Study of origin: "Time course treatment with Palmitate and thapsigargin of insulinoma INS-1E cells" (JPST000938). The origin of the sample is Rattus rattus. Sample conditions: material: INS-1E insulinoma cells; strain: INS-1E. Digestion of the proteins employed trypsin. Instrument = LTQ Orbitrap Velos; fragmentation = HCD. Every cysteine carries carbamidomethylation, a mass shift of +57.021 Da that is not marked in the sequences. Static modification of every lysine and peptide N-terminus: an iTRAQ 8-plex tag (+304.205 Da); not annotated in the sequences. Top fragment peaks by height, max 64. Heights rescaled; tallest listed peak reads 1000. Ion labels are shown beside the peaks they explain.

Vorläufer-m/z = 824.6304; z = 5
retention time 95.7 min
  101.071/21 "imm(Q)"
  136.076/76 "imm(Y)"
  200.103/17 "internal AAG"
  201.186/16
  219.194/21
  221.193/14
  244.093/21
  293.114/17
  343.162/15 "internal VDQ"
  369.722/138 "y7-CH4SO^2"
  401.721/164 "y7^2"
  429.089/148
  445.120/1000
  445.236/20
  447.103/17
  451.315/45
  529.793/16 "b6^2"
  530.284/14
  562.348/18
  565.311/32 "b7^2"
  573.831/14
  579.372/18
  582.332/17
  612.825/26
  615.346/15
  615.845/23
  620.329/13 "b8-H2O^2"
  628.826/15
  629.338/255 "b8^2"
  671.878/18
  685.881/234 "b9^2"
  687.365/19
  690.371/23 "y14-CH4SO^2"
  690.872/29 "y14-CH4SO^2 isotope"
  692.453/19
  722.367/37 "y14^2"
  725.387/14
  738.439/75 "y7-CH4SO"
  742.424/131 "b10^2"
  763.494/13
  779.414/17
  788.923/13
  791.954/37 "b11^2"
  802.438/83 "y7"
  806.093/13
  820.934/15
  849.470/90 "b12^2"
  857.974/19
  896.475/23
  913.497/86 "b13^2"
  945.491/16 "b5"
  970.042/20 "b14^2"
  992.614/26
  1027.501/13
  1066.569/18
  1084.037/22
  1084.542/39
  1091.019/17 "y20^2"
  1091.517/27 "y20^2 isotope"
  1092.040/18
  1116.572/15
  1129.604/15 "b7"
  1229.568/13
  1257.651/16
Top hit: EREPELAQLLVDQIYENAM(ox)IAAGLVDDPRAM(ox)VGR
Confidence: 0.90
Could also be: none found
Mods: oxidation on M19 and oxidation on M31
Formula: C170[13C]7H292N49[15N]O58S2
Calculated monoisotopic mass: 4118.1083 Da
Precursor error: +1.8 ppm
Bonds covered: 12 of 33
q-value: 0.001
Protein: Heat shock protein 75 kDa, mitochondrial (Trap1, Q5XHZ0)
Residues: 661-694
Measured neutral mass: 4118.116 Da
Order not fixed by the main ion series: E1-E5, Y15-I20, A21-D27, P28-R34